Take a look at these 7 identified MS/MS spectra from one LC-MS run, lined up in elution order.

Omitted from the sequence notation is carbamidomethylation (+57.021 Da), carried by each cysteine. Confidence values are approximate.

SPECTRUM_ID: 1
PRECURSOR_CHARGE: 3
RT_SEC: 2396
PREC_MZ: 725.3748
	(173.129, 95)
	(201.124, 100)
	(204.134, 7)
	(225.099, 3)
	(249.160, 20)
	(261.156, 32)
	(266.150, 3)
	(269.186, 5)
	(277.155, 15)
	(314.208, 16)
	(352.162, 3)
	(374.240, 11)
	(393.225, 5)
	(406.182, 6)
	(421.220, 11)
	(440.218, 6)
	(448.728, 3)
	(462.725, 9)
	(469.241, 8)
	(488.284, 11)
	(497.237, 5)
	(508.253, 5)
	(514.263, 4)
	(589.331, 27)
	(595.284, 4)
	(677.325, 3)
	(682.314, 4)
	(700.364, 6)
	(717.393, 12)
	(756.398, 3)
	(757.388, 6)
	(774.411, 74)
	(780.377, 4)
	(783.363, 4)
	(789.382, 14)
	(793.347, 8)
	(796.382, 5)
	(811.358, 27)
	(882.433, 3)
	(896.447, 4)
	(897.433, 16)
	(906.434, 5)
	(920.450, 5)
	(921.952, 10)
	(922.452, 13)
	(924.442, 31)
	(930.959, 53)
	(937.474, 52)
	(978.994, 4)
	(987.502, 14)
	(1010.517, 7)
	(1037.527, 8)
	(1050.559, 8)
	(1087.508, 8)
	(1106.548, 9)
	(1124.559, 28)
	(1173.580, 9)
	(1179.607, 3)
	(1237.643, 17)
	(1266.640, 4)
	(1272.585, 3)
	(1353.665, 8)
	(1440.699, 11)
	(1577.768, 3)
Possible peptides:
  SLLPSVHSSSEIYGQTNIGGK, 0.99
Molecular formula: C94H152N26O33 | Error: +0.5 ppm | Taxon: Photorhabdus laumondii
Fragment matches:
ion	m/z
b2	201.124
a2	173.129
y8	774.411
y18^2	930.959
y9	937.474
y3	261.156
b11	1124.559
y6	589.331
int(IY-CO)	249.160
b12	1237.643
b3	314.208
int(IY)	277.155
y19^2	987.502
y15^2	789.382
y18-NH3^2	922.452
y7	717.393
y4	374.240
y5	488.284
y14	1440.699
int(PSVH)	421.220
y18-H2O^2	921.952
b11-H2O	1106.548
y10	1050.559
y13	1353.665
y9^2	469.241
y2	204.134
y7-NH3	700.364
y8-NH3	757.388
y9-NH3	920.450
int(PSVHS)	508.253
y15-H2O^2	780.377
y12	1266.640
y19-NH3^2	978.994
int(PSVHSS)	595.284
y8-H2O	756.398
y15	1577.768
int(HS)	225.099
y17^2	882.433
y11	1179.607

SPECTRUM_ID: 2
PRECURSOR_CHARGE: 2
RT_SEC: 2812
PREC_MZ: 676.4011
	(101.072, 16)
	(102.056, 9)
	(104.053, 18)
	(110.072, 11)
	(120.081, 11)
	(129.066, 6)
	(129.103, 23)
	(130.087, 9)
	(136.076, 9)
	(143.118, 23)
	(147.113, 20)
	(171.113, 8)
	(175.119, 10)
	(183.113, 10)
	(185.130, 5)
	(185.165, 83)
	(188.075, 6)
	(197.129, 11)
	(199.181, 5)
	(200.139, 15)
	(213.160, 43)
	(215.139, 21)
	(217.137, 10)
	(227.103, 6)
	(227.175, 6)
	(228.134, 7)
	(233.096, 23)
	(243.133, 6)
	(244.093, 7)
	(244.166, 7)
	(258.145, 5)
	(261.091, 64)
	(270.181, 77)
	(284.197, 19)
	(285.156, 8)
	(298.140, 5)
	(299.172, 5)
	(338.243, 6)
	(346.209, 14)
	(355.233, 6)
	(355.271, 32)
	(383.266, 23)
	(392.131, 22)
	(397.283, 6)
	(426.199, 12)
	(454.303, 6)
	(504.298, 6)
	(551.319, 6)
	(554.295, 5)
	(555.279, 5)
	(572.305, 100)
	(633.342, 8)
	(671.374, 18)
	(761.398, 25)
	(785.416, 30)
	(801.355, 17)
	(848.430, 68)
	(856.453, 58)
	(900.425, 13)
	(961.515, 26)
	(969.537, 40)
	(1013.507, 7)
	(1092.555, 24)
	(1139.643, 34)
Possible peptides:
  LVGLLANVPEAQK, 0.99
Molecular formula: C61H106N16O18 | Error: +0.4 ppm | Taxon: Photorhabdus laumondii
Fragment matches:
ion	m/z
y5	572.305
a2	185.165
b3	270.181
y8	856.453
b2	213.160
y9	969.537
y11	1139.643
a4	355.271
y7	785.416
y1-H2O	129.103
int(GL-CO)	143.118
b4	383.266
y1	147.113
int(GLL)	284.197
y6	671.374
Imm-Q	101.072
y3	346.209
int(PEAQ)	426.199
int(VP)	197.129
Imm-E	102.056
y1-NH3	130.087
int(GL)	171.113
int(ANV)	285.156
int(GLLA)	355.233
int(PE)	227.103
int(LL)	227.175
y2-NH3	258.145
int(LAN)	299.172
int(LL-CO)	199.181
int(LA)	185.130
y5-NH3	555.279
int(PEA)	298.140
y5-H2O	554.295
Likely interfering peptide: MEMLSGAEMVVR/2 at m/z 676.82, with y1 175.119, b2 261.091, b3 392.131, y4 504.298, y5 633.342, y7 761.398, y8 848.430, y9 961.515, y10 1092.555

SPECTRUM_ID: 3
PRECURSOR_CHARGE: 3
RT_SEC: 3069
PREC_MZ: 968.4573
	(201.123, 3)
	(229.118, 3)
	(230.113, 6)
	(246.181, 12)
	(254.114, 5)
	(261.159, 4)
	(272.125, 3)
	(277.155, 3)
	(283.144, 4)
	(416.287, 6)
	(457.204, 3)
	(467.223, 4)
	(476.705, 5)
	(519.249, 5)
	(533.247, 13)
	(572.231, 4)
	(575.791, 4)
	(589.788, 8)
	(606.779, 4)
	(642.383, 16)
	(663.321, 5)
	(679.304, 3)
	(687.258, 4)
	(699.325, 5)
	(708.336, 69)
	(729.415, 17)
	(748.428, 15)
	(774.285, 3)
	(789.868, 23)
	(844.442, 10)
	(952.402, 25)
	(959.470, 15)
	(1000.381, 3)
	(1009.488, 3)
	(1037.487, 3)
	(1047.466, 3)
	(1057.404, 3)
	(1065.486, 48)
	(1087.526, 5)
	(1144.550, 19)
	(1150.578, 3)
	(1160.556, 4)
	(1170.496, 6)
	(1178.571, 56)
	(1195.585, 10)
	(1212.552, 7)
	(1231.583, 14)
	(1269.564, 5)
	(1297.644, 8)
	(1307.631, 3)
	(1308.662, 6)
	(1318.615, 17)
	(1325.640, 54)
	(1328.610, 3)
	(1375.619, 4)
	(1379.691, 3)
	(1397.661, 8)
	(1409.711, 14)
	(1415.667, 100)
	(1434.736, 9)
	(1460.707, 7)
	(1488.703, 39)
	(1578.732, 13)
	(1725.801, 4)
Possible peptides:
  LSEHPDGTDILFYPSSGQDDSPEGIVK, 0.99
Molecular formula: C127H191N31O47 | Error: -0.3 ppm | Taxon: Photorhabdus laumondii
Fragment matches:
ion	m/z
y14	1415.667
y14^2	708.336
b11	1178.571
b12	1325.640
b10	1065.486
b13	1488.703
b9	952.402
y15^2	789.868
y11	1144.550
y13	1318.615
y7	729.415
y6	642.383
y9	959.470
y12	1231.583
y15	1578.732
b10^2	533.247
y2	246.181
y8	844.442
b11^2	589.788
y14-H2O	1397.661
a12	1297.644
a13	1460.707
y4	416.287
b9^2	476.705
b12^2	663.321
y10	1087.526
int(PSS-H2O)	254.114
b4	467.223
int(LF)	261.159
y16	1725.801
int(PSSGQD)	572.231
b11-H2O	1160.556
a10	1037.487
int(DI)	229.118
b12-H2O	1307.631
int(PSSGQ)	457.204
a11	1150.578
b2	201.123
b6	679.304
b10-H2O	1047.466
int(PSS)	272.125

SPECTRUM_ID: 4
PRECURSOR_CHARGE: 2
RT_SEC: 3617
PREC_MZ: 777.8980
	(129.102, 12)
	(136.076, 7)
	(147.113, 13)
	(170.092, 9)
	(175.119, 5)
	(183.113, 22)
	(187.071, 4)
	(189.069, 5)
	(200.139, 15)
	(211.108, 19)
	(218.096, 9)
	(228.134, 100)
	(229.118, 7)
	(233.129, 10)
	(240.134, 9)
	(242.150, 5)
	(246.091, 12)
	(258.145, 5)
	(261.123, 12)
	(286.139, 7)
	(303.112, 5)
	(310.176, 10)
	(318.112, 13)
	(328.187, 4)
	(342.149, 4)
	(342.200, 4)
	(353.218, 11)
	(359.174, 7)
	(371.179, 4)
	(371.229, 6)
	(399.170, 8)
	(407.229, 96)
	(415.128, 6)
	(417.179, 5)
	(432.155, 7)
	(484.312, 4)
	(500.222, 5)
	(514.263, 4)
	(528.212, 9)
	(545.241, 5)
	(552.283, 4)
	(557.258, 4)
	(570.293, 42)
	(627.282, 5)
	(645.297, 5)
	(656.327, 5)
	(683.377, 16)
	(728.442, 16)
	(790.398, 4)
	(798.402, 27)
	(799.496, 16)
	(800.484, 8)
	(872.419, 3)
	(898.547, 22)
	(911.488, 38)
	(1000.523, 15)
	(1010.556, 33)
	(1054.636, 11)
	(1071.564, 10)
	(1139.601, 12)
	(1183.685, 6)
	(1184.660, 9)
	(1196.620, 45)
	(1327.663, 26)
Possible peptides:
  LNMGEVIDIYPYK, 0.99
Molecular formula: C72H111N15O21S | Error: +1.0 ppm | Taxon: Photorhabdus laumondii
Fragment matches:
ion	m/z
b2	228.134
y3	407.229
y10	1196.620
y4	570.293
y7	911.488
y8	1010.556
y6	798.402
y11	1327.663
b2-NH3	211.108
y5	683.377
a2	200.139
y1	147.113
int(MGE)	318.112
y1-H2O	129.102
int(NM)	246.091
int(YP)	261.123
y9	1139.601
y2	310.176
int(YP-CO)	233.129
int(NM-CO)	218.096
b5-NH3	528.212
b4-NH3	399.170
Imm-Y	136.076
int(NMGE)	432.155
int(GEV)	286.139
b3	359.174
int(EV)	229.118
int(MGEV)	417.179
int(MG)	189.069
b5	545.241
int(NMG)	303.112
b6-NH3	627.282
b3-NH3	342.149
int(GE)	187.071
int(EVI)	342.200
int(VID)	328.187
y4-H2O	552.283
b8	872.419
Likely interfering peptide: AAVEEGVVAGGGVALVR/2 at m/z 777.44, with y1 175.119, b3 242.150, b6 557.258, b7 656.327, y8 728.442, y10 898.547, y12 1054.636, y13 1183.685

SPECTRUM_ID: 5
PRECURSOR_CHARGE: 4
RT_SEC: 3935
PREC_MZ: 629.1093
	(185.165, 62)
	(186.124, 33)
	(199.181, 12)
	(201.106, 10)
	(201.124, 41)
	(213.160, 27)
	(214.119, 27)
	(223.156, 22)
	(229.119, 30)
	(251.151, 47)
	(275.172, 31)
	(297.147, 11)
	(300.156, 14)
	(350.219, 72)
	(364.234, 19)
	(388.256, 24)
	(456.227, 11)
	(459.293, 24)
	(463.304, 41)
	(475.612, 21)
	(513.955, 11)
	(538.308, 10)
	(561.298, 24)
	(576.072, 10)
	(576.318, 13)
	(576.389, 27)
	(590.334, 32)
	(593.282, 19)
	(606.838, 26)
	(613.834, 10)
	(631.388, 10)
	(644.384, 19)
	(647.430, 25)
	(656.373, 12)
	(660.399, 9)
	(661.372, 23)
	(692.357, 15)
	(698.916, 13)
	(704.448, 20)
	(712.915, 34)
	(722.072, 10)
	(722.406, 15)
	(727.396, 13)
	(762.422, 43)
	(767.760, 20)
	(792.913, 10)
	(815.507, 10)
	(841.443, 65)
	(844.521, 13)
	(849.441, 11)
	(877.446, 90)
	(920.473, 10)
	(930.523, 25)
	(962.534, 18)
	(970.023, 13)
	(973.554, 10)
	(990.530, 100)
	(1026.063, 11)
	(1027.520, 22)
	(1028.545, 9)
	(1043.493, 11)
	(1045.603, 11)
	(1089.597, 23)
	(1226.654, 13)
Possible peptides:
  VLHLLAGKPMVQHVIDTAMALGAK, 0.99
Molecular formula: C113H193N31O29S2 | Error: +2.3 ppm | Taxon: Photorhabdus laumondii
Fragment matches:
ion	m/z
y10	990.530
y9	877.446
b3	350.219
y16^2	841.443
a2	185.165
int(LH)	251.151
y8	762.422
b4	463.304
y2-NH3	201.124
b13^2	712.915
int(GK)	186.124
y6	590.334
y3	275.172
int(ID)	229.119
b5	576.389
b2	213.160
b6	647.430
y5	459.293
y4	388.256
y16^3	561.298
y7	661.372
y11	1089.597
int(LH-CO)	223.156
b13^3	475.612
y22^3	767.760
b7	704.448
int(LHL)	364.234
int(PMVQH)	593.282
b12^2	644.384
y21^3 13C	722.406
int(PMVQHV)	692.357
y14^2	727.396
y22^4 13C	576.318
y12	1226.654
int(PMVQ)	456.227
y20^2	1026.063
y22^4	576.072
y15^2	792.913
y21^3	722.072
y12^2	613.834

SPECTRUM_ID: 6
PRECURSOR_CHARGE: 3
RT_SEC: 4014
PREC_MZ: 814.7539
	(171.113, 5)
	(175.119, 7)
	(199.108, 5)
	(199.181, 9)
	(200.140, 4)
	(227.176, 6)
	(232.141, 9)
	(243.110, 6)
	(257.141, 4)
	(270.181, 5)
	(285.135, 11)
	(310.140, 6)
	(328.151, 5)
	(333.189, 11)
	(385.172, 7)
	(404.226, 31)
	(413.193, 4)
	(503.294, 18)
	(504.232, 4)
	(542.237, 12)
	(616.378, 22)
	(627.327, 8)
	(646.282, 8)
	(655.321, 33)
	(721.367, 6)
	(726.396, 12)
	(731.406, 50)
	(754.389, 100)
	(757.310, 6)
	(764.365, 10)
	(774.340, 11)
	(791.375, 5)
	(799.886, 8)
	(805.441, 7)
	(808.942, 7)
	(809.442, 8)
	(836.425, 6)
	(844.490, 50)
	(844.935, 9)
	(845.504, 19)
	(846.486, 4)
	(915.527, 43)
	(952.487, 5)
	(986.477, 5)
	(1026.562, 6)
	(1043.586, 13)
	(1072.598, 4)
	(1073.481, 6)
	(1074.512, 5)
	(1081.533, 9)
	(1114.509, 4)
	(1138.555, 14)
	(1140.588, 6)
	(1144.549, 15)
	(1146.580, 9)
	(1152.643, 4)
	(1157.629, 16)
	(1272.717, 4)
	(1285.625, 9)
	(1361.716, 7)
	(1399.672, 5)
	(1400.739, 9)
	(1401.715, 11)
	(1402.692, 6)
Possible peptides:
  HFGAEIVPTEGFNQAIDLVATGR, 0.99
Molecular formula: C109H168N30O34 | Error: +2.4 ppm | Taxon: Photorhabdus laumondii
Fragment matches:
ion	m/z
b7	754.389
y8	844.490
y7	731.406
y9	915.527
b6	655.321
y4	404.226
y6	616.378
y8 13C	845.504
y5	503.294
y11	1157.629
b11	1138.555
y10	1043.586
a7	726.396
b5	542.237
y3	333.189
b2	285.135
b14^2	764.365
y16^2	844.935
b12	1285.625
y2	232.141
b10	1081.533
b15^2	799.886
int(PTEGFN)	646.282
a6	627.327
y1	175.119
y13	1361.716
int(PTEG)	385.172
int(NQ)	243.110
int(PTE-H2O)	310.140
y10-NH3	1026.562
y16-NH3^2	836.425
b15-NH3^2	791.375
int(VA)	171.113
b13	1399.672
int(PT)	199.108
int(PTE)	328.151
b9	952.487
a2	257.141
b4	413.193

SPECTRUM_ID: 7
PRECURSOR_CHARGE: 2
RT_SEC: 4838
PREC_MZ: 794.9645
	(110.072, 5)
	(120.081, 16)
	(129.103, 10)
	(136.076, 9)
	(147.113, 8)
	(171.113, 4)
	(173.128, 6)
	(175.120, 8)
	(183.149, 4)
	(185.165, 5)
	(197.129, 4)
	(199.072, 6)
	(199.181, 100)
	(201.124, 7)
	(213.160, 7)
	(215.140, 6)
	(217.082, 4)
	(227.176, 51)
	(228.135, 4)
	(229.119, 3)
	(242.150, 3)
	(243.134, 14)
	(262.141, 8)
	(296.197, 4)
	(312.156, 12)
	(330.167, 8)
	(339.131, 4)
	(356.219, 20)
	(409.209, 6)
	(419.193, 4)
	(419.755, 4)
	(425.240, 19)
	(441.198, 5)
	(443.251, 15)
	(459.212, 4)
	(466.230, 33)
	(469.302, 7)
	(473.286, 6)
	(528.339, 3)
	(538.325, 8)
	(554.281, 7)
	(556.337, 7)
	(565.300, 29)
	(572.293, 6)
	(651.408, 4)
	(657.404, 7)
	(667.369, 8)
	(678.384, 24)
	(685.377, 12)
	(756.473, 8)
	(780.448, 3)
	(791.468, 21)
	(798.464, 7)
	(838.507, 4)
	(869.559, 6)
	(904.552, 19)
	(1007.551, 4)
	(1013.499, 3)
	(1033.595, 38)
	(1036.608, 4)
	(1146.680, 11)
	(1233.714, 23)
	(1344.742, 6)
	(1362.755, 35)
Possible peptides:
  LIESIELLIVGFDK, 0.99
Molecular formula: C75H125N15O22 | Error: +1.3 ppm | Taxon: Photorhabdus laumondii
Fragment matches:
ion	m/z
a2	199.181
b2	227.176
y9	1033.595
y12	1362.755
y4	466.230
y5	565.300
y6	678.384
y11	1233.714
y7	791.468
b3	356.219
y8	904.552
b4-H2O	425.240
Imm-F	120.081
b4	443.251
int(IE)	243.134
int(IES-H2O)	312.156
b6	685.377
y10	1146.680
y1-H2O	129.103
y1	147.113
int(IES)	330.167
b5-H2O	538.325
y2	262.141
b6-H2O	667.369
b5	556.337
b7	798.464
int(SI)	201.124
int(IELL)	469.302
int(IV)	213.160
int(SI-CO)	173.128
int(IE-CO)	215.140
y12-H2O	1344.742
y3	409.209
int(ES-H2O)	199.072
int(IV-CO)	185.165
int(ES)	217.082
int(ESIE)	459.212
int(VGFD)	419.193
a5	528.339
b7-H2O	780.448

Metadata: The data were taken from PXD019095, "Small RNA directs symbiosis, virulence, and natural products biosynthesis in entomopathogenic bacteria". Origin (species): Photorhabdus laumondii. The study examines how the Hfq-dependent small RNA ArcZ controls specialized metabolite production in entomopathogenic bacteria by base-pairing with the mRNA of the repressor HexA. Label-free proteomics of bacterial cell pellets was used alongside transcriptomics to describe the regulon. The enzyme used for digestion was trypsin. Instrument used: Q Exactive.